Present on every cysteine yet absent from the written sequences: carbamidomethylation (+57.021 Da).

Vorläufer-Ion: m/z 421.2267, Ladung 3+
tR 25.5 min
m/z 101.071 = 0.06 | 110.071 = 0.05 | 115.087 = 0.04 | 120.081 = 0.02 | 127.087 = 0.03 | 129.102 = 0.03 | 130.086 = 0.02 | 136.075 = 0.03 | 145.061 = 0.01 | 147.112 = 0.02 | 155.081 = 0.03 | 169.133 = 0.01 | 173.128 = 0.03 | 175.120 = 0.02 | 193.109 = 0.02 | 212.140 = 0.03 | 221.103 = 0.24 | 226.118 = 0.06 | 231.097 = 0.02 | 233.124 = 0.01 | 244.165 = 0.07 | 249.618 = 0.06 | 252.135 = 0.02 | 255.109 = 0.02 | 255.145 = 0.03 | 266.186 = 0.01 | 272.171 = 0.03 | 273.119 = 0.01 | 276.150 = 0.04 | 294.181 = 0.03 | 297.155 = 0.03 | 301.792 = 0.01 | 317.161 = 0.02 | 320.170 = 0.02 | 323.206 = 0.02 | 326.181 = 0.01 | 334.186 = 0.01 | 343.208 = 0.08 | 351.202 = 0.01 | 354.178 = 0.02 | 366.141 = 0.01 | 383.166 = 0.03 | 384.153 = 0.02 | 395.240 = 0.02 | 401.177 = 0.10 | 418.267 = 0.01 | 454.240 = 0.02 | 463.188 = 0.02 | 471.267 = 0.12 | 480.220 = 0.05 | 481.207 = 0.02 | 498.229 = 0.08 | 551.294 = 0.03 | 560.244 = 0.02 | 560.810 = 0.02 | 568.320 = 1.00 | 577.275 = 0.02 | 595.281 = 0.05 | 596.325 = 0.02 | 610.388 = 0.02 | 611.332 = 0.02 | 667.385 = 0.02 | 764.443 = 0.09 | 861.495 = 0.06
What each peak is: y1 +R = 175.120; y2 +P = 272.171; y3 +A = 343.208; y4 +Q = 471.267; y5 +P = 568.320; y6 +V = 667.385; y7 +P = 764.443; y8 +P = 861.495; b2 +GS = 145.061; b3 +Q = 273.119; b5 +AG = 401.177; b6 +P = 498.229; b7 +P = 595.281; y2-NH3 = 255.145; y3-NH3 = 326.181; y4-NH3 = 454.240; y5-NH3 = 551.294; y5-NH3++ = 276.150; b3-H2O = 255.109; b5-H2O = 383.166; b5-NH3 = 384.153; b6-H2O = 480.220; b6-NH3 = 481.207; b7-H2O = 577.275; GP-CO internal = 127.087; GP internal = 155.081; PQ internal = 226.118; GPP internal = 252.135; PPV internal = 294.181; PQA internal = 297.155; GPPV internal = 351.202; QAGP internal = 354.178; Imm-Q = 101.071
Top candidate: GSQAGPPVPQAPR (99%)
PTMs: none | Molecular formula: C54H88N18O17 | Monoisotopic mass: 1260.6575 Da | Precursor mass error: +0.6 ppm | Cleavages seen: 10 of 12 | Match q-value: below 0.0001 | Residues the ladder does not order: G1-S2, A4-G5

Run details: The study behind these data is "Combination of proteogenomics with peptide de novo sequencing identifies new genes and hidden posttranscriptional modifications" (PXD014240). The sample material stems from Sordaria macrospora. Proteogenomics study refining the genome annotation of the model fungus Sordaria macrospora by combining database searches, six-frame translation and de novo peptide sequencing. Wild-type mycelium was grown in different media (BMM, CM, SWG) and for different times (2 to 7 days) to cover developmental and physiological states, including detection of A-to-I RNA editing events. The sample: strain: R19027 (wild type); genotype: wild type; genome: PRJNA391581; material: mycelium; time: 7 days; medium: BMM liquid medium; method: trypsin digestion, pH 8. The proteins underwent trypsin digestion.